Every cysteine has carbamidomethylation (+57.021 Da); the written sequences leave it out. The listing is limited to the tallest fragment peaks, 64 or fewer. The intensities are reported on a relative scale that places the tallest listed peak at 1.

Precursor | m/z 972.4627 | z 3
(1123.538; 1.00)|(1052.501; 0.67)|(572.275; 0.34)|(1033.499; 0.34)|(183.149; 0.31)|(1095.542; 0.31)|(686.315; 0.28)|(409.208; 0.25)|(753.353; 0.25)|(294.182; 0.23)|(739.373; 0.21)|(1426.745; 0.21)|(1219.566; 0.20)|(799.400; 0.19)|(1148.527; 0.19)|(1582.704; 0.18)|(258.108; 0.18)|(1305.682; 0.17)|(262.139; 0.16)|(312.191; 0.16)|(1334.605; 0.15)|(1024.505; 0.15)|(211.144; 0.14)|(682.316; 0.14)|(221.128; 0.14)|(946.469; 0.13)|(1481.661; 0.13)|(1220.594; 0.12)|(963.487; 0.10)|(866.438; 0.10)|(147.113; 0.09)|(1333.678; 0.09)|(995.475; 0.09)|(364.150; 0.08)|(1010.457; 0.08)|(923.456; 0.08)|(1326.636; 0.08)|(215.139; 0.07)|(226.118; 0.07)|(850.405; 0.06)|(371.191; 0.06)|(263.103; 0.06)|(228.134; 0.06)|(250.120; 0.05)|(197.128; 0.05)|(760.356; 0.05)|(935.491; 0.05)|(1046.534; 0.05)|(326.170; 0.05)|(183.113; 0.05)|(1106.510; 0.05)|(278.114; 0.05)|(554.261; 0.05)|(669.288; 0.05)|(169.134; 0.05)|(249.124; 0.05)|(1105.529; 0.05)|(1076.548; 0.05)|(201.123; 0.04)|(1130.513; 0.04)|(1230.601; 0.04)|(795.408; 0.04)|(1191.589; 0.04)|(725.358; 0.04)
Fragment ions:
ion	m/z
y1	147.113
y2	262.139
y3	409.208
y4	572.275
y5	686.315
y6	799.400
y7	946.469
y8	1033.499
y9	1148.527
y10	1219.566
y12	1481.661
y13	1582.704
b3	258.108
b4	371.191
b7	739.373
b9	923.456
b10	1052.501
b11	1123.538
b12	1220.594
b13	1333.678
y4-H2O	554.261
y5-NH3	669.288
y9-H2O	1130.513
b11-H2O	1105.529
b11-NH3	1106.510
a10	1024.505
a11	1095.542
a13	1305.682
internal LP-CO	183.149
internal IT-H2O	197.128
internal LP	211.144
internal IT	215.139
internal TF-CO	221.128
internal LN	228.134
internal TF	249.124
internal NY-CO	250.120
internal FD	263.103
internal NY	278.114
internal PIT-H2O	294.182
internal PIT	312.191
internal TFD	364.150
internal PRDPSE	682.316
Assignment: GAELPRDPSEAPITFDADSFLNYFDK - 0.99
Formula: C132H191N31O44; Calculated mass: 2914.3661 Da; Mass error: +0.1 ppm; Backbone bonds with an ion: 19 of 25; Organism: Cricetulus griseus; Observed mass: 2914.366 Da; Order not fixed by the main ion series: G1-E3, P5-D7, P8-S9, F15-D16

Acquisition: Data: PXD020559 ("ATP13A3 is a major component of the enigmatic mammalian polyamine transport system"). Organism(s): Cricetulus griseus. Sample conditions: strain: CHO cells; material: cells; extract: membrane fraction. Protease: trypsin. Acquisition was done on Q Exactive HF. Peaks come from MaxQuant's processed lists, in which most multiply charged fragments are given as 1+.